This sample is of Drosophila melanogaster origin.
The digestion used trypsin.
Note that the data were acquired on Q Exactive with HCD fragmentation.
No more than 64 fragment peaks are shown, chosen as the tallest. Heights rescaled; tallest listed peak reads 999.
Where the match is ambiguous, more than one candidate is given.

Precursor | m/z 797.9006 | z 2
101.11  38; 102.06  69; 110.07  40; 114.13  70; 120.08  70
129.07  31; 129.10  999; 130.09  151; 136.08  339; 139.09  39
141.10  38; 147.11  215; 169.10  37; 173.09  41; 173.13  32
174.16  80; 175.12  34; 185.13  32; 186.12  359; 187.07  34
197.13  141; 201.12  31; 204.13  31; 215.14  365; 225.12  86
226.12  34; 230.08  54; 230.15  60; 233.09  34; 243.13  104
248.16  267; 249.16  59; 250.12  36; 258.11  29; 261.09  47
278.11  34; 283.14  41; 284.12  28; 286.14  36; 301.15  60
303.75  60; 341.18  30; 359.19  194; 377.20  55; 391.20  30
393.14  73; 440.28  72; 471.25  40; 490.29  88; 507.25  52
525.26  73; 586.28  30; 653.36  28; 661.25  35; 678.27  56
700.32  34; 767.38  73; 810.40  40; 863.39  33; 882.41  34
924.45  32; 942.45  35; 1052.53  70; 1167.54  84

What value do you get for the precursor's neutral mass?
1593.787 Da, i.e. (m/z − 1.00728) × 2.

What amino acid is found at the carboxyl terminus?
Lysine (K).

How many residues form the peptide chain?
14 residues.

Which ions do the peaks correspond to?
101.11 = immonium K, 102.06 = a1, 129.10 = y1-H2O, 130.09 = y1-NH3, 136.08 = immonium Y, 147.11 = y1, 186.12 = internal GK, 215.14 = a2, 225.12 = b2-H2O, 230.08 = internal DN, 230.15 = y2-H2O, 243.13 = b2, 248.16 = y2, 250.12 = internal NY-CO, 278.11 = internal NY, 286.14 = internal DGL, 301.15 = internal GKD, 359.19 = y3-H2O, 377.20 = y3, 391.20 = internal NYL, 393.14 = internal DNY, 490.29 = y4, 525.26 = b5-H2O, 653.36 = y5, 767.38 = y6, 810.40 = b8-H2O, 882.41 = y7, 924.45 = b9-H2O, 942.45 = b9, 1052.53 = y9, 1167.54 = y10

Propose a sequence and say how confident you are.
ELGKDGLDNYLETK [99%]